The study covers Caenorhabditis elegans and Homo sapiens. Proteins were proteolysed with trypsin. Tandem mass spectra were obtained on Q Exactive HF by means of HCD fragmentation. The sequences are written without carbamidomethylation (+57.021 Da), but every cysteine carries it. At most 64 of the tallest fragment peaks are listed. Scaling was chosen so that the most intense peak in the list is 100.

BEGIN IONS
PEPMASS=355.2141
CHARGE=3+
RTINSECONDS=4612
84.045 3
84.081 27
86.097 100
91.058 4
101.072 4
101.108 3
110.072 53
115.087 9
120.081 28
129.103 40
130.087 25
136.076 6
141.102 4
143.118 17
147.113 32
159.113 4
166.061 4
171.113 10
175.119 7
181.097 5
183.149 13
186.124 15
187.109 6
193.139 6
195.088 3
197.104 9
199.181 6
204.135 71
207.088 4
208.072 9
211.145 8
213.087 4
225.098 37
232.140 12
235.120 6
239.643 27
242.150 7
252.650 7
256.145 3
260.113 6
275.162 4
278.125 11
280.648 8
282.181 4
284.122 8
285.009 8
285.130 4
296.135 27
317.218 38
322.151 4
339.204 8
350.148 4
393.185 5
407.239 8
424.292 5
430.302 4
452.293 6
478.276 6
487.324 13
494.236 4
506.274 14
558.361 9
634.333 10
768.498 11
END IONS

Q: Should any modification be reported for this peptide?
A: No, none.

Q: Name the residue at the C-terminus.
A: The residue is lysine (K).

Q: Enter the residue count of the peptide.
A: Peptide length = 11 residues.

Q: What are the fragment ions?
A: 147.11 is y1 | 204.14 is y2 | 317.22 is y3 | 159.11 is y3++ | 430.30 is y4 | 487.32 is y5 | 558.36 is y6 | 768.50 is y8 | 296.14 is b3 | 393.19 is b4 | 506.27 is b5 | 634.33 is b7 | 129.10 is y1-H2O | 130.09 is y1-NH3 | 186.12 is y2-H2O | 187.11 is y2-NH3 | 278.13 is b3-H2O | 478.28 is a5 | 143.12 is int(GL-CO) | 171.11 is int(GL) | 183.15 is int(PL-CO) | 197.10 is int(SH-CO) | 207.09 is int(SH-H2O) | 211.15 is int(PL) | 225.10 is int(SH) | 235.12 is int(HP) | 242.15 is int(LAG) | 282.18 is int(PLA) | 322.15 is int(SHP) | 339.20 is int(PLAG) | 84.08 is imm(K-NH3) | 86.10 is imm(L/I) | 101.11 is imm(K) | 110.07 is imm(H)

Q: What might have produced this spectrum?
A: ASHPLAGLLGK [99%]